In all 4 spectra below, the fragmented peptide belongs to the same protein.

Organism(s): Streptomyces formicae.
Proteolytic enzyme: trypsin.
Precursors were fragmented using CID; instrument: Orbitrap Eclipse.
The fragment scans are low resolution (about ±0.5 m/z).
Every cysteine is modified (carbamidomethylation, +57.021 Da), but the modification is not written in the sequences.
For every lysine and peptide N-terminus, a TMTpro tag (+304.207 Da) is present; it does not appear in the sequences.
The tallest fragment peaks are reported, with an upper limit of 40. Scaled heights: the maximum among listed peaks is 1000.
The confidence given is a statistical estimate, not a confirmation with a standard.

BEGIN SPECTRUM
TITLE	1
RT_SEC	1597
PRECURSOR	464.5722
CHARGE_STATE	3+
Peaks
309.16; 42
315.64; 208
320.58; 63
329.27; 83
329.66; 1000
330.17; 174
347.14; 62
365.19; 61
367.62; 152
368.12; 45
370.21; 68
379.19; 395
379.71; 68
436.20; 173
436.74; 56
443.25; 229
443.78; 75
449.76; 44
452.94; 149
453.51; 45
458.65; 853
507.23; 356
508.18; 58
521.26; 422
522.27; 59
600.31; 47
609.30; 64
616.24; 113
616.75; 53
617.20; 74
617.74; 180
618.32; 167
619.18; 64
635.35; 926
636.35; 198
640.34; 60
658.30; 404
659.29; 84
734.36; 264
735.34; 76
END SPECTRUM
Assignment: TDHVQCTAR 0.99
Ions assigned: 329.66 is b(3)^2 or y(8)^3 | 347.14 is y(3) | 367.62 is y(6)^2 | 379.19 is b(4)^2 | 436.20 is y(7)^2 | 443.25 is b(5)^2 | 458.65 is precursor-H2O^3 | 507.23 is y(4) | 508.18 is y(4)+i | 521.26 is b(2) | 522.27 is b(2)+i | 609.30 is b(8)^2 | 635.35 is y(5) | 636.35 is y(5)+i | 640.34 is b(3)-H2O | 658.30 is b(3) | 659.29 is b(3)+i | 734.36 is y(6) | 735.34 is y(6)+i

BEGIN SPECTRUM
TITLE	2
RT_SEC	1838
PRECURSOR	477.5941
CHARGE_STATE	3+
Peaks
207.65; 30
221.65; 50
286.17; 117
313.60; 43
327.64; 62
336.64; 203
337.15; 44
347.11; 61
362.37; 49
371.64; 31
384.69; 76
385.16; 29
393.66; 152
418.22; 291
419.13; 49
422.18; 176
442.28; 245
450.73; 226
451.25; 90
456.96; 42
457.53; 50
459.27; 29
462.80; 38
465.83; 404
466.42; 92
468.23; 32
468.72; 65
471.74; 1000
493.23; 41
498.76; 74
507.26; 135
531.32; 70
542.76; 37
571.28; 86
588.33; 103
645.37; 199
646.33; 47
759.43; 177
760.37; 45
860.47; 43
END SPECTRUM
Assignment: HETNGGLATAR 0.99
Ions assigned: 221.65 is b(1)^2 | 336.64 is b(3)^2 | 347.11 is y(3) | 393.66 is b(4)^2 | 418.22 is y(4) | 419.13 is y(4)+i | 442.28 is b(1) | 450.73 is b(6)^2 | 471.74 is precursor-H2O^3 | 507.26 is b(7)^2 | 531.32 is y(5) | 542.76 is b(8)^2 | 571.28 is b(2) | 588.33 is y(6) | 645.37 is y(7) | 646.33 is y(7)+i | 759.43 is y(8) | 760.37 is y(8)+i | 860.47 is y(9)

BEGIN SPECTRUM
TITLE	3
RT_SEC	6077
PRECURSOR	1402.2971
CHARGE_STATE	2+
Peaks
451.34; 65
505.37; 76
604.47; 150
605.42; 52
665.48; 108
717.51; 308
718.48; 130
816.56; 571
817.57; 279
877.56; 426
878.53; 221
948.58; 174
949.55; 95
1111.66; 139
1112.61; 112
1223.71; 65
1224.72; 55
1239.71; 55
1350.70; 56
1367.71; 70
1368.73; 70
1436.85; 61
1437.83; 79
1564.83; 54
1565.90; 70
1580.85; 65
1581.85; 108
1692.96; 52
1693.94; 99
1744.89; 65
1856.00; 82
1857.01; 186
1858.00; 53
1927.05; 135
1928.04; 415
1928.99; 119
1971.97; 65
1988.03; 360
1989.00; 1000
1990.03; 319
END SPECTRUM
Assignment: LSVIVPFYNVQQYAPDTLK 0.99
Ions assigned: 451.34 is y(1) | 505.37 is b(2) | 604.47 is b(3) | 605.42 is b(3)+i | 665.48 is y(3) | 717.51 is b(4) | 718.48 is b(4)+i | 816.56 is b(5) | 817.57 is b(5)+i | 877.56 is y(5) | 878.53 is y(5)+i | 948.58 is y(6) | 949.55 is y(6)+i | 1111.66 is y(7) | 1112.61 is y(7)+i | 1223.71 is b(8) | 1224.72 is b(8)+i | 1239.71 is y(8) | 1350.70 is y(9)-NH3 | 1367.71 is y(9) | 1368.73 is y(9)+i | 1436.85 is b(10) | 1564.83 is b(11) | 1580.85 is y(11) | 1692.96 is b(12) | 1856.00 is b(13) | 1927.05 is b(14) | 1988.03 is y(14)

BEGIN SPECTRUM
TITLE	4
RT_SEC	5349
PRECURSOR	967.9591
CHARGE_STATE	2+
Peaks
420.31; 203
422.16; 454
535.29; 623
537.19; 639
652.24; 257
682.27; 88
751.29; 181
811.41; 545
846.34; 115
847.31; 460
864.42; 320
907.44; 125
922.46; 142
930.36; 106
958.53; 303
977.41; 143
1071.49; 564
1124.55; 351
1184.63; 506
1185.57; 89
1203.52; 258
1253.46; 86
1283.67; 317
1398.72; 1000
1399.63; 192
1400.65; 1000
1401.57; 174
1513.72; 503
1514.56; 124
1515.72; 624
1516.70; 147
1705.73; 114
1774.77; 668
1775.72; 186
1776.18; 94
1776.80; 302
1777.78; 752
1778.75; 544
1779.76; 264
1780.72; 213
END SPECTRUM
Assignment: DDFEFILVDDCSR 0.99
Ions assigned: 420.31 is b(1) | 422.16 is y(3) | 535.29 is b(2) | 537.19 is y(4) | 652.24 is y(5) | 682.27 is b(3) | 751.29 is y(6) | 811.41 is b(4) | 846.34 is y(7)-H2O | 864.42 is y(7) | 930.36 is a(5) | 958.53 is b(5) | 977.41 is y(8) | 1071.49 is b(6) | 1124.55 is y(9) | 1184.63 is b(7) | 1185.57 is b(7)+i | 1253.46 is y(10) | 1283.67 is b(8) | 1398.72 is b(9) | 1399.63 is b(9)+i | 1400.65 is y(11) | 1401.57 is y(11)+i | 1513.72 is b(10) | 1514.56 is b(10)+i | 1515.72 is y(12) | 1516.70 is y(12)+i

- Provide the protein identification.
  Putative glycosyltransferase (KY5_4995c, A0A291QEX9).

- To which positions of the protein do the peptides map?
  LSVIVPFYNVQQYAPDTLK (4-22), DDFEFILVDDCSR (30-42), HETNGGLATAR (64-74), TDHVQCTAR (117-125).

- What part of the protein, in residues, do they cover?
  The protein has 325 residues and they cover 52 of them (16%).